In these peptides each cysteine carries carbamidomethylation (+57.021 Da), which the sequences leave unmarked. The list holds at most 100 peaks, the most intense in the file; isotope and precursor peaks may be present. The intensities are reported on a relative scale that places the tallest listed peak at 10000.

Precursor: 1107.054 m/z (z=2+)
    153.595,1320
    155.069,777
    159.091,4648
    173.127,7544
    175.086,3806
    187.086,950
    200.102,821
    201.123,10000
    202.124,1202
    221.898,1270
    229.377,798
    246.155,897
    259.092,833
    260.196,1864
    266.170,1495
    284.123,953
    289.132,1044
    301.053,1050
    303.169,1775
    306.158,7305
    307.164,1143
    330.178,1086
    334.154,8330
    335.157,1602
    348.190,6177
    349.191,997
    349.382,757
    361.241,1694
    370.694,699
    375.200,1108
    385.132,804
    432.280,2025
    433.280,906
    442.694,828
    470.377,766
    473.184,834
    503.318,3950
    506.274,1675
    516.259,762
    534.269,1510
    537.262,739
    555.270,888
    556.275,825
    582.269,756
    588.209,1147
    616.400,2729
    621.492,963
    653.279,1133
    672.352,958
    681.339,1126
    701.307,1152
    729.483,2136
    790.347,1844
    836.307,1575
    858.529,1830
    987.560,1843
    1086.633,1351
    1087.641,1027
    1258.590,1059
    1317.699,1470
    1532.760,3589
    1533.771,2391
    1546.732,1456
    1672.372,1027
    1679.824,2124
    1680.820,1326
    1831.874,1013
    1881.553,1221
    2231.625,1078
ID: TVFWFSEDDVEELLAATLK (confidence 99%)
Mods: none
Formula: C103H153N21O33
Calculated mass: 2212.0940 Da
Intensity explained: 67%
Backbone bonds with an ion: 13 of 18
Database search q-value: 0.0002
Observed mass: 2212.093 Da
Residues whose order the peaks leave open: T1-V2, S6-D9, L18-K19
Labelled peaks:
159.091  immonium W
173.127  a2
201.123  b2
202.124  b2 isotope
259.092  internal-EE
260.196  y2
306.158  internal-FW-CO
307.164  internal-FW-CO isotope
330.178  b3-H2O
334.154  internal-FW
335.157  internal-FW isotope
348.190  b3
349.191  b3 isotope
361.241  y3
432.280  y4
433.280  y4 isotope
473.184  internal-DVEE
503.318  y5
506.274  a4
516.259  b4-H2O
534.269  b4
616.400  y6
681.339  b5
729.483  y7
858.529  y8
987.560  y9
1086.633  y10
1087.641  y10 isotope
1532.760  y14
1533.771  y14 isotope
1679.824  y15
1680.820  y15 isotope

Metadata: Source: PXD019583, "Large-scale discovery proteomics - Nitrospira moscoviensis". The sample material stems from Nitrospira moscoviensis. Enzymatic digestion was performed using trypsin. Run on Q Exactive.